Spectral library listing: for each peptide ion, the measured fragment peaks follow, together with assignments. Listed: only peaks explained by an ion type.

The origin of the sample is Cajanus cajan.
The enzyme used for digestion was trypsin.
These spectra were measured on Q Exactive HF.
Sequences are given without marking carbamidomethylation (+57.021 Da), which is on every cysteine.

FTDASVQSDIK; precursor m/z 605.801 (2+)
```
- 130.0865 11% y1-NH3
- 147.1128 22% y1
- 159.0764 8% AS internal
- 159.1128 7% SV-CO internal
- 187.0714 7% DA internal
- 187.1077 7% SV internal
- 199.0717 4% TD-H2O internal
- 216.0979 9% QS internal
- 217.0821 16% TD internal
- 221.1286 82% a2
- 228.1345 9% VQ internal
- 231.1133 30% b2-H2O
- 242.1863 3% y2-H2O
- 249.1235 29% b2
- 256.0926 11% DAS-H2O internal
- 260.1970 46% y2
- 274.1034 12% DAS internal
- 288.1191 4% TDA internal
- 313.1143 10% QSD-H2O internal
- 315.1656 11% SVQ internal
- 331.1246 24% QSD internal
- 346.1396 27% b3-H2O
- 364.1496 29% b3
- 373.1721 9% DASV internal
- 375.2234 14% y3
- 430.1927 10% VQSD internal
- 444.2089 9% QSDI internal
- 462.2555 39% y4
- 504.2100 4% b5-H2O
- 572.3038 12% y5-H2O
- 573.2875 17% y5-NH3
- 590.3156 37% y5
- 689.3842 31% y6
- 758.4034 7% y7-H2O
- 776.4155 63% y7
- 847.4504 46% y8
- 944.4692 10% y9-H2O
- 962.4789 100% y9
- 1045.5118 8% y10-H2O
- 1063.5271 36% y10
```
Probability: 99%